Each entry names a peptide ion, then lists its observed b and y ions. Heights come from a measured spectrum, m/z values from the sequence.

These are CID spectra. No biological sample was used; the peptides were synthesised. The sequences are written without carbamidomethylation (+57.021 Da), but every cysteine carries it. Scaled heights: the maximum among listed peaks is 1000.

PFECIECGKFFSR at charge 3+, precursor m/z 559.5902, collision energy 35
x=1303.592, relInt=1, label=y10
x=1143.562, relInt=7, label=y9
x=1121.475, relInt=7, label=b9
x=1030.477, relInt=25, label=y8
x=993.380, relInt=9, label=b8
x=936.359, relInt=8, label=b7
x=901.435, relInt=34, label=y7
x=790.355, relInt=663, label=y12^2+
x=776.328, relInt=41, label=b6
x=741.404, relInt=44, label=y6
x=716.821, relInt=1000, label=y11^2+
x=708.310, relInt=240, label=b11^2+
x=684.383, relInt=19, label=y5
x=652.300, relInt=416, label=y10^2+
x=647.286, relInt=35, label=b5
x=634.776, relInt=7, label=b10^2+
x=572.284, relInt=60, label=y9^2+
x=556.288, relInt=49, label=y4
x=534.202, relInt=39, label=b4
x=515.742, relInt=61, label=y8^2+
x=451.221, relInt=181, label=y7^2+
x=409.219, relInt=65, label=y3
x=374.171, relInt=90, label=b3
x=371.206, relInt=8, label=y6^2+
x=342.695, relInt=8, label=y5^2+
x=278.648, relInt=7, label=y4^2+
x=262.151, relInt=20, label=y2
x=245.128, relInt=107, label=b2
x=205.113, relInt=1, label=y3^2+
x=175.119, relInt=11, label=y1

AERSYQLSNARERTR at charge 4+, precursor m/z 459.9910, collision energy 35
x=1120.538, relInt=1, label=b10
x=1049.501, relInt=4, label=b9
x=989.523, relInt=1, label=y8
x=935.458, relInt=7, label=b8
x=902.492, relInt=2, label=y7
x=883.456, relInt=1, label=y14^2+
x=848.426, relInt=41, label=b7
x=788.449, relInt=7, label=y6
x=781.395, relInt=8, label=b13^2+
x=740.884, relInt=43, label=y12^2+
x=735.342, relInt=464, label=b6
x=717.411, relInt=9, label=y5
x=703.345, relInt=138, label=b12^2+
x=697.368, relInt=35, label=y11^2+
x=638.823, relInt=30, label=b11^2+
x=615.837, relInt=278, label=y10^2+
x=607.283, relInt=1000, label=b5
x=561.310, relInt=332, label=y4
x=554.948, relInt=294, label=b14^3+
x=546.292, relInt=557, label=y13^3+
x=525.254, relInt=19, label=b9^2+
x=494.259, relInt=173, label=y12^3+
x=469.232, relInt=37, label=b12^3+
x=468.233, relInt=83, label=b8^2+
x=465.248, relInt=365, label=y11^3+
x=451.749, relInt=96, label=y7^2+
x=444.220, relInt=162, label=b4
x=432.268, relInt=50, label=y3
x=426.218, relInt=52, label=b11^3+
x=424.717, relInt=68, label=b7^2+
x=410.894, relInt=901, label=y10^3+
x=394.728, relInt=42, label=y6^2+
x=359.209, relInt=31, label=y5^2+
x=357.188, relInt=103, label=b3
x=304.145, relInt=135, label=b5^2+
x=301.502, relInt=40, label=y7^3+
x=276.167, relInt=54, label=y2
x=263.488, relInt=2, label=y6^3+
x=222.614, relInt=7, label=b4^2+
x=201.087, relInt=57, label=b2
x=179.098, relInt=4, label=b3^2+
x=175.119, relInt=66, label=y1
x=138.587, relInt=5, label=y2^2+

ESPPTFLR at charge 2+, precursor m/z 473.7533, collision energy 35
x=817.457, relInt=1, label=y7
x=772.388, relInt=3, label=b7
x=730.425, relInt=72, label=y6
x=659.304, relInt=5, label=b6
x=633.372, relInt=77, label=y5
x=536.319, relInt=58, label=y4
x=512.235, relInt=3, label=b5
x=435.271, relInt=103, label=y3
x=411.187, relInt=3, label=b4
x=409.232, relInt=9, label=y7^2+
x=365.716, relInt=1000, label=y6^2+
x=317.190, relInt=4, label=y5^2+
x=314.135, relInt=3, label=b3
x=288.203, relInt=41, label=y2
x=217.082, relInt=17, label=b2
x=175.119, relInt=42, label=y1

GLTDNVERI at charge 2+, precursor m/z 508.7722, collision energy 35
x=959.516, relInt=1, label=y8
x=885.442, relInt=225, label=b8
x=846.432, relInt=446, label=y7
x=745.384, relInt=286, label=y6
x=729.341, relInt=136, label=b7
x=630.357, relInt=263, label=y5
x=600.299, relInt=234, label=b6
x=516.314, relInt=202, label=y4
x=480.261, relInt=74, label=y8^2+
x=443.225, relInt=936, label=b8^2+
x=423.719, relInt=1000, label=y7^2+
x=417.246, relInt=730, label=y3
x=387.187, relInt=77, label=b4
x=373.196, relInt=2, label=y6^2+
x=315.682, relInt=4, label=y5^2+
x=288.203, relInt=388, label=y2
x=272.160, relInt=130, label=b3
x=171.113, relInt=101, label=b2